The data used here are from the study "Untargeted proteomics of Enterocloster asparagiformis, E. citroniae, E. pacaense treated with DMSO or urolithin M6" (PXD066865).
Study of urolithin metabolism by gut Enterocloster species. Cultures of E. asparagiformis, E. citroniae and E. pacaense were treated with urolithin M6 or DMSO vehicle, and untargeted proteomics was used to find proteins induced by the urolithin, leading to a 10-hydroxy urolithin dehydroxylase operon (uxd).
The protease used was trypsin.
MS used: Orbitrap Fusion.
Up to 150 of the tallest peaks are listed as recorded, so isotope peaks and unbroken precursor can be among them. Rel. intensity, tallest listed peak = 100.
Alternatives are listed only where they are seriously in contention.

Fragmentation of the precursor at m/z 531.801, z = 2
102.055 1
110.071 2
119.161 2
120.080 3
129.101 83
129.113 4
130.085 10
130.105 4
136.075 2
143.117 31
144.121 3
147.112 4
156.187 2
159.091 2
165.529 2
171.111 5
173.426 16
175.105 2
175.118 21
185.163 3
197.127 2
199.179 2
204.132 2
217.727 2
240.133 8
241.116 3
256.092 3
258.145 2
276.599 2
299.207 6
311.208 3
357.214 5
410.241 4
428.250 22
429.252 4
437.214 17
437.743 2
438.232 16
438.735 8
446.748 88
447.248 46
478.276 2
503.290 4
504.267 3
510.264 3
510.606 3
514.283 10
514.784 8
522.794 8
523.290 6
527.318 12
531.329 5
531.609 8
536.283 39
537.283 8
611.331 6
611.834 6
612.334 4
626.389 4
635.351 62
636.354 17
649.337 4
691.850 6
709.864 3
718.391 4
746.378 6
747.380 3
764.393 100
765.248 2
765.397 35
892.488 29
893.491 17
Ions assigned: y1 +R 175.118; y3 +FD 437.214; y4 +V 536.283; y5 +V 635.351; y6 +E 764.393; y7 +K 892.488; y7(2+) 446.748; y8(2+) +I 503.290; b2 +GI 171.111; b3 +K 299.207; b4 +E 428.250; b5 +V 527.318; b6 +V 626.389; y6-H2O 746.378; y7-H2O(2+) 437.743; y7-NH3(2+) 438.232; b4-H2O 410.241; a2 143.117; precursor-H2O(2+) 522.794; int(KE-H2O) 240.133; int(KE) 258.145; int(KEV) 357.214; immonium E 102.055; immonium F 120.080; immonium R 129.113; a2 iso1 144.121; b4 iso1 429.252; y7-NH3(2+) iso1 438.735; y7(2+) iso1 447.248; y4 iso1 537.283; y5 iso1 636.354; y6-H2O iso1 747.380; y6 iso1 765.397; y7 iso1 893.491
Assignment: GIKEVVFDR
Assignment confidence: 0.99
Formula: C48H79N13O14; Calculated mass: 1061.5869 Da; Matched intensity: 73%; Bonds covered: 7 of 8; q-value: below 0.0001